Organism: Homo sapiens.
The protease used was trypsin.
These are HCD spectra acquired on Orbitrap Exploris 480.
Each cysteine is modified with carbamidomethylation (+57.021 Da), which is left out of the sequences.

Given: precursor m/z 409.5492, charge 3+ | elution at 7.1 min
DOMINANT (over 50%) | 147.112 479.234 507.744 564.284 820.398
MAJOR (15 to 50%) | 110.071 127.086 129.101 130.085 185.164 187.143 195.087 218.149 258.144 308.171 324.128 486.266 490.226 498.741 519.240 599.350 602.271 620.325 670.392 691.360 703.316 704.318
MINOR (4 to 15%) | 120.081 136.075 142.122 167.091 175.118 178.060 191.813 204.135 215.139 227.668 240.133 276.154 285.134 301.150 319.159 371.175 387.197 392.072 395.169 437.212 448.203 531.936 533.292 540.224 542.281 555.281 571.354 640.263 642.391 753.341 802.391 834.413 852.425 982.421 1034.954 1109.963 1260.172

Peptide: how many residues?
12 residues.

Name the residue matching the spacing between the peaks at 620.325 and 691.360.
Here the gap is 71.035, a match for alanine (A) with its residue mass of 71.037.

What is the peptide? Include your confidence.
{"VLGHEASGTVEK": "99%"}

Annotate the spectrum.
110.07 [imm H], 129.10 [y1-H2O], 130.09 [y1-NH3], 147.11 [y1], 167.09 [int(GH-CO)], 185.16 [a2], 195.09 [int(GH)], 258.14 [y2-H2O], 276.15 [y2], 308.17 [int(LGH)], 324.13 [int(GHE)], 395.17 [int(GHEA)], 437.21 [int(LGHE)], 479.23 [y9 2+], 498.74 [y10-H2O 2+], 507.74 [y10 2+], 533.29 [y5], 555.28 [y11-H2O 2+], 564.28 [y11 2+], 620.33 [y6], 691.36 [y7], 802.39 [y8-H2O], 820.40 [y8], 834.41 [b9-H2O], 852.43 [b9]

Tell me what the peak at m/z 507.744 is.
The identity of the m/z 507.744 peak is y10 2+: the last 10 residues (GHEASGTVEK), charge 2+.

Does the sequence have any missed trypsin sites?
No missed sites.

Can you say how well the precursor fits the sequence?
Calculated m/z 409.5507 implies an error of -3.7 ppm.